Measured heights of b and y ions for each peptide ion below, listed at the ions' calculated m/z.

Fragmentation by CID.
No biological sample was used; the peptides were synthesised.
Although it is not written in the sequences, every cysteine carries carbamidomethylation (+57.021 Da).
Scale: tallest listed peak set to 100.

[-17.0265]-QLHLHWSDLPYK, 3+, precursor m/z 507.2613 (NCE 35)
m/z 147.1128 (I 5) [y(1)]
m/z 159.0936 (I 21) [W immonium]
m/z 204.1181 (I 1) [y(3)^2]
m/z 225.1234 (I 2) [b(2)]
m/z 260.6601 (I 5) [y(4)^2]
m/z 306.6663 (I 23) [b(5)^2]
m/z 310.1761 (I 9) [y(2)]
m/z 318.1736 (I 4) [y(5)^2]
m/z 362.1823 (I 51) [b(3)]
m/z 399.7059 (I 52) [b(6)^2]
m/z 407.2289 (I 50) [y(3)]
m/z 443.2219 (I 30) [b(7)^2]
m/z 454.7292 (I 34) [y(7)^2]
m/z 475.2664 (I 25) [b(4)]
m/z 500.7354 (I 55) [b(8)^2]
m/z 520.3130 (I 59) [y(4)]
m/z 523.2587 (I 29) [y(8)^2]
m/z 557.2775 (I 34) [b(9)^2]
m/z 579.8007 (I 86) [y(9)^2]
m/z 605.8038 (I 38) [b(10)^2]
m/z 612.3253 (I 100) [b(5)]
m/z 635.3399 (I 44) [y(5)]
m/z 648.3302 (I 10) [y(10)^2]
m/z 687.3355 (I 42) [b(11)^2]
m/z 704.8723 (I 4) [y(11)^2]
m/z 722.3719 (I 79) [y(6)]
m/z 798.4045 (I 4) [b(6)]
m/z 885.4366 (I 2) [b(7)]
m/z 908.4512 (I 33) [y(7)]
m/z 1000.4636 (I 14) [b(8)]
m/z 1045.5101 (I 1) [y(8)]
m/z 1113.5476 (I 36) [b(9)]

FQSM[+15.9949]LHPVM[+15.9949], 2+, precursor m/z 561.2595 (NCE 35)
m/z 166.0532 (I 6) [y(1)]
m/z 265.1216 (I 2) [y(2)]
m/z 276.1343 (I 35) [b(2)]
m/z 362.1744 (I 30) [y(3)]
m/z 363.1663 (I 7) [b(3)]
m/z 429.2024 (I 2) [b(7)^2]
m/z 478.7366 (I 9) [b(8)^2]
m/z 487.7253 (I 7) [y(8)^2]
m/z 499.2333 (I 11) [y(4)]
m/z 510.2017 (I 3) [b(4)]
m/z 612.3174 (I 7) [y(5)]
m/z 623.2858 (I 5) [b(5)]
m/z 759.3528 (I 8) [y(6)]
m/z 760.3447 (I 31) [b(6)]
m/z 846.3848 (I 100) [y(7)]
m/z 956.4658 (I 15) [b(8)]

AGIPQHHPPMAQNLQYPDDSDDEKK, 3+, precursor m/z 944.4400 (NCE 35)
m/z 404.2504 (I 3) [y(3)]
m/z 467.2613 (I 2) [b(5)]
m/z 519.2773 (I 5) [y(4)]
m/z 524.7251 (I 1) [y(9)^2]
m/z 533.7662 (I 1) [b(10)^2]
m/z 569.2847 (I 1) [b(11)^2]
m/z 604.3202 (I 6) [b(6)]
m/z 606.2568 (I 4) [y(10)^2]
m/z 633.3140 (I 5) [b(12)^2]
m/z 634.3043 (I 4) [y(5)]
m/z 670.2861 (I 1) [y(11)^2]
m/z 690.3355 (I 38) [b(13)^2]
m/z 721.3363 (I 19) [y(6)]
m/z 726.8281 (I 3) [y(12)^2]
m/z 741.3791 (I 30) [b(7)]
m/z 746.8775 (I 19) [b(14)^2]
m/z 783.8495 (I 2) [y(13)^2]
m/z 810.9068 (I 67) [b(15)^2]
m/z 836.3632 (I 21) [y(7)]
m/z 838.4318 (I 4) [b(8)]
m/z 847.8788 (I 1) [y(14)^2]
m/z 883.3974 (I 4) [y(15)^2]
m/z 892.4385 (I 100) [b(16)^2]
m/z 935.4846 (I 12) [b(9)]
m/z 951.3901 (I 2) [y(8)]
m/z 997.4440 (I 3) [y(17)^2]
m/z 998.4783 (I 20) [b(18)^2]
m/z 1045.9705 (I 61) [y(18)^2]
m/z 1048.4429 (I 87) [y(9)]
m/z 1055.9918 (I 21) [b(19)^2]
m/z 1066.5251 (I 5) [b(10)]
m/z 1099.5078 (I 3) [b(20)^2]
m/z 1114.4999 (I 13) [y(19)^2]
m/z 1137.5623 (I 4) [b(11)]
m/z 1157.0212 (I 5) [b(21)^2]
m/z 1183.0293 (I 7) [y(20)^2]
m/z 1211.5062 (I 37) [y(10)]
m/z 1214.5348 (I 18) [b(22)^2]
m/z 1265.6207 (I 2) [b(12)]
m/z 1279.0560 (I 23) [b(23)^2]
m/z 1295.5850 (I 25) [y(22)^2]
m/z 1339.5648 (I 5) [y(11)]
m/z 1343.1035 (I 12) [b(24)^2]
m/z 1352.1271 (I 1) [y(23)^2]
m/z 1379.6637 (I 3) [b(13)]
m/z 1380.6377 (I 3) [y(24)^2]
m/z 1452.6489 (I 4) [y(12)]
m/z 1492.7478 (I 2) [b(14)]
m/z 1566.6918 (I 2) [y(13)]
m/z 1620.8064 (I 1) [b(15)]
m/z 1783.8696 (I 2) [b(16)]

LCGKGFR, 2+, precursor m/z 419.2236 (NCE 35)
m/z 175.1190 (I 3) [y(1)]
m/z 274.1220 (I 20) [b(2)]
m/z 282.6663 (I 2) [y(5)^2]
m/z 322.1874 (I 2) [y(2)]
m/z 331.1435 (I 4) [b(3)]
m/z 362.6816 (I 90) [y(6)^2]
m/z 379.2088 (I 23) [y(3)]
m/z 459.2384 (I 2) [b(4)]
m/z 507.3038 (I 8) [y(4)]
m/z 516.2599 (I 2) [b(5)]
m/z 564.3253 (I 100) [y(5)]
m/z 663.3283 (I 2) [b(6)]
m/z 724.3559 (I 6) [y(6)]

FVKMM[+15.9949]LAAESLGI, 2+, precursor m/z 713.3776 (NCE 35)
m/z 247.1441 (I 5) [b(2)]
m/z 302.2074 (I 15) [y(3)]
m/z 375.2391 (I 6) [b(3)]
m/z 383.7032 (I 8) [b(6)^2]
m/z 389.2395 (I 21) [y(4)]
m/z 419.2217 (I 3) [b(7)^2]
m/z 454.7403 (I 11) [b(8)^2]
m/z 506.2795 (I 11) [b(4)]
m/z 518.2820 (I 52) [y(5)]
m/z 519.2615 (I 19) [b(9)^2]
m/z 562.7776 (I 25) [b(10)^2]
m/z 589.3192 (I 58) [y(6)]
m/z 590.3093 (I 31) [y(11)^2]
m/z 619.3196 (I 55) [b(11)^2]
m/z 639.8434 (I 8) [y(12)^2]
m/z 647.8303 (I 100) [b(12)^2]
m/z 653.3149 (I 37) [b(5)]
m/z 660.3563 (I 32) [y(7)]
m/z 766.3990 (I 58) [b(6)]
m/z 773.4404 (I 42) [y(8)]
m/z 837.4362 (I 82) [b(7)]
m/z 908.4733 (I 95) [b(8)]
m/z 920.4758 (I 8) [y(9)]
m/z 1037.5159 (I 73) [b(9)]
m/z 1051.5162 (I 24) [y(10)]
m/z 1124.5479 (I 41) [b(10)]
m/z 1179.6112 (I 33) [y(11)]
m/z 1237.6320 (I 18) [b(11)]
m/z 1278.6796 (I 3) [y(12)]
m/z 1294.6534 (I 8) [b(12)]

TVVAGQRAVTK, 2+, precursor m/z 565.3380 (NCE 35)
m/z 201.1234 (I 20) [b(2)]
m/z 248.1605 (I 16) [y(2)]
m/z 300.1918 (I 11) [b(3)]
m/z 347.2289 (I 3) [y(3)]
m/z 356.7086 (I 2) [b(7)^2]
m/z 371.2289 (I 3) [b(4)]
m/z 380.2272 (I 4) [y(7)^2]
m/z 392.2272 (I 3) [b(8)^2]
m/z 415.7458 (I 18) [y(8)^2]
m/z 418.2660 (I 3) [y(4)]
m/z 428.2504 (I 2) [b(5)]
m/z 441.7614 (I 1) [b(9)^2]
m/z 465.2800 (I 100) [y(9)^2]
m/z 492.2853 (I 5) [b(10)^2]
m/z 514.8142 (I 7) [y(10)^2]
m/z 556.3090 (I 51) [b(6)]
m/z 574.3671 (I 5) [y(5)]
m/z 702.4257 (I 7) [y(6)]
m/z 712.4100 (I 4) [b(7)]
m/z 759.4471 (I 37) [y(7)]
m/z 783.4471 (I 11) [b(8)]
m/z 830.4843 (I 39) [y(8)]
m/z 882.5156 (I 39) [b(9)]
m/z 929.5527 (I 31) [y(9)]
m/z 983.5632 (I 20) [b(10)]

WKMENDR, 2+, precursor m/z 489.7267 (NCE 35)
m/z 175.1190 (I 5) [y(1)]
m/z 315.1815 (I 11) [b(2)]
m/z 396.6871 (I 11) [y(6)^2]
m/z 402.6709 (I 1) [b(6)^2]
m/z 404.1888 (I 5) [y(3)]
m/z 446.2220 (I 6) [b(3)]
m/z 533.2314 (I 14) [y(4)]
m/z 575.2646 (I 1) [b(4)]
m/z 664.2719 (I 100) [y(5)]
m/z 792.3669 (I 5) [y(6)]
m/z 804.3345 (I 7) [b(6)]

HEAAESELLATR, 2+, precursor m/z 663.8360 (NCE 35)
m/z 267.1088 (I 24) [b(2)]
m/z 276.1666 (I 2) [y(2)]
m/z 338.1459 (I 5) [b(3)]
m/z 347.2037 (I 6) [y(3)]
m/z 409.1830 (I 6) [b(4)]
m/z 460.2878 (I 5) [y(4)]
m/z 538.2256 (I 10) [b(5)]
m/z 573.3719 (I 9) [y(5)]
m/z 625.2576 (I 2) [b(6)]
m/z 702.4145 (I 5) [y(6)]
m/z 754.3002 (I 4) [b(7)]
m/z 789.4465 (I 24) [y(7)]
m/z 867.3843 (I 5) [b(8)]
m/z 918.4891 (I 20) [y(8)]
m/z 980.4683 (I 7) [b(9)]
m/z 989.5262 (I 33) [y(9)]
m/z 1051.5055 (I 4) [b(10)]
m/z 1060.5634 (I 100) [y(10)]
m/z 1152.5531 (I 2) [b(11)]
m/z 1189.6060 (I 27) [y(11)]

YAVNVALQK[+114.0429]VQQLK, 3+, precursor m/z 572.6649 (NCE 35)
m/z 235.1077 (I 19) [b(2)]
m/z 260.1969 (I 3) [y(2)]
m/z 334.1761 (I 4) [b(3)]
m/z 388.2554 (I 4) [y(3)]
m/z 429.2638 (I 5) [y(6)^2]
m/z 448.2191 (I 3) [b(4)]
m/z 493.2931 (I 5) [y(7)^2]
m/z 516.3140 (I 10) [y(4)]
m/z 547.2875 (I 5) [b(5)]
m/z 549.8351 (I 14) [y(8)^2]
m/z 551.3062 (I 3) [b(9)^2]
m/z 585.3537 (I 12) [y(9)^2]
m/z 600.8404 (I 3) [b(10)^2]
m/z 615.3824 (I 11) [y(5)]
m/z 618.3246 (I 4) [b(6)]
m/z 634.8879 (I 7) [y(10)^2]
m/z 691.9094 (I 30) [y(11)^2]
m/z 728.8990 (I 2) [b(12)^2]
m/z 731.4086 (I 2) [b(7)]
m/z 741.4435 (I 100) [y(12)^2]
m/z 776.9621 (I 22) [y(13)^2]
m/z 785.4410 (I 1) [b(13)^2]
m/z 857.5203 (I 5) [y(6)]
m/z 859.4672 (I 3) [b(8)]
m/z 985.5789 (I 2) [y(7)]
m/z 1098.6630 (I 1) [y(8)]
m/z 1169.7001 (I 1) [y(9)]

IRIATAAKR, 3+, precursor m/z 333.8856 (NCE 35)
m/z 175.1190 (I 22) [y(1)]
m/z 187.6292 (I 22) [y(3)^2]
m/z 223.1477 (I 41) [y(4)^2]
m/z 227.6604 (I 4) [b(4)^2]
m/z 270.1924 (I 12) [b(2)]
m/z 273.6715 (I 27) [y(5)^2]
m/z 278.1843 (I 12) [b(5)^2]
m/z 303.2139 (I 41) [y(2)]
m/z 309.1901 (I 20) [y(6)^2]
m/z 313.7029 (I 12) [b(6)^2]
m/z 365.7321 (I 6) [y(7)^2]
m/z 374.2510 (I 100) [y(3)]
m/z 383.2765 (I 14) [b(3)]
m/z 413.2689 (I 4) [b(8)^2]
m/z 443.7827 (I 14) [y(8)^2]
m/z 445.2881 (I 59) [y(4)]
m/z 454.3136 (I 41) [b(4)]
m/z 546.3358 (I 16) [y(5)]
m/z 555.3613 (I 29) [b(5)]
m/z 626.3984 (I 18) [b(6)]
m/z 697.4355 (I 2) [b(7)]